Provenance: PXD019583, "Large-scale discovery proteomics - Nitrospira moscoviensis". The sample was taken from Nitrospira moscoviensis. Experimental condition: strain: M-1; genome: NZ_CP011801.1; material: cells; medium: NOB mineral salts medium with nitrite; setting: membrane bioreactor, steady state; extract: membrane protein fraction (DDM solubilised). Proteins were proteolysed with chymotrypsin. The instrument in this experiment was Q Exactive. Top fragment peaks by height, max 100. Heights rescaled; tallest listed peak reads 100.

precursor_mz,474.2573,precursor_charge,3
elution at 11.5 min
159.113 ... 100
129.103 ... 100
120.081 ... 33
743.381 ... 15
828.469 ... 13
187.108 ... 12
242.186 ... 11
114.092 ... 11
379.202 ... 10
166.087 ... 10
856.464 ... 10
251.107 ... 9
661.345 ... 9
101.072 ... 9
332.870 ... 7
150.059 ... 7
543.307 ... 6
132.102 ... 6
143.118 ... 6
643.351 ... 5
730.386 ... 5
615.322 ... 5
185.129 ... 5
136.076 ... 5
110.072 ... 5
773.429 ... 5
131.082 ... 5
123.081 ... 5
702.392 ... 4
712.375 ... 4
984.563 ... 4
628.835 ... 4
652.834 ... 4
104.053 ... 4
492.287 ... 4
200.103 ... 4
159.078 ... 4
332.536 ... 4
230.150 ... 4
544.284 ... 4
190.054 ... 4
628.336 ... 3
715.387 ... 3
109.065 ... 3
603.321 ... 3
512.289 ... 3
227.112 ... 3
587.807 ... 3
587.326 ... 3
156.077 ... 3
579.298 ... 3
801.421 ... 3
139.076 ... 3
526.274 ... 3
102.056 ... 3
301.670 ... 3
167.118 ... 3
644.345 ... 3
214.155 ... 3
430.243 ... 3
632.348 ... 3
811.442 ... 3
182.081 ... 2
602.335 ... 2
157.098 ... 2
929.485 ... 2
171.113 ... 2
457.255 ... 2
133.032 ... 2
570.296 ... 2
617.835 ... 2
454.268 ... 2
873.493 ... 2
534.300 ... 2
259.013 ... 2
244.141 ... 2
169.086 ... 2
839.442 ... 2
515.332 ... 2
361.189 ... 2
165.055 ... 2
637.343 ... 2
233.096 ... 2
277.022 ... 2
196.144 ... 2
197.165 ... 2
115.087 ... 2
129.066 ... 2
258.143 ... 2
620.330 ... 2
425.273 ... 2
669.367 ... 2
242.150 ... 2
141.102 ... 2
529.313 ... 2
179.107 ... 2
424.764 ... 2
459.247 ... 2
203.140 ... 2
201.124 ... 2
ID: SVSRVGGSAQIKTM (confidence 0.99)
Mods: none
Chemical formula: C58H105N19O20S
Monoisotopic mass: 1419.7504 Da
Peptide ends: one end was not made by the enzyme
Order not fixed by the main ion series: S1-V2, S3-R4
Fragment annotation:
mz,ion
101.072,Q immonium
104.053,M immonium
150.059,y1
159.113,a2
187.108,b2
233.096,y2-H2O
251.107,y2
301.670,y5-H2O^2
361.189,y3-H2O
379.202,y3
430.243,b4
492.287,y4
512.289,b5-NH3
529.313,b5
602.335,y5-H2O
603.321,y5-NH3
617.835,y12^2
643.351,b7
702.392,a8
712.375,b8-H2O
730.386,b8
773.429,a9
801.421,b9
929.485,b10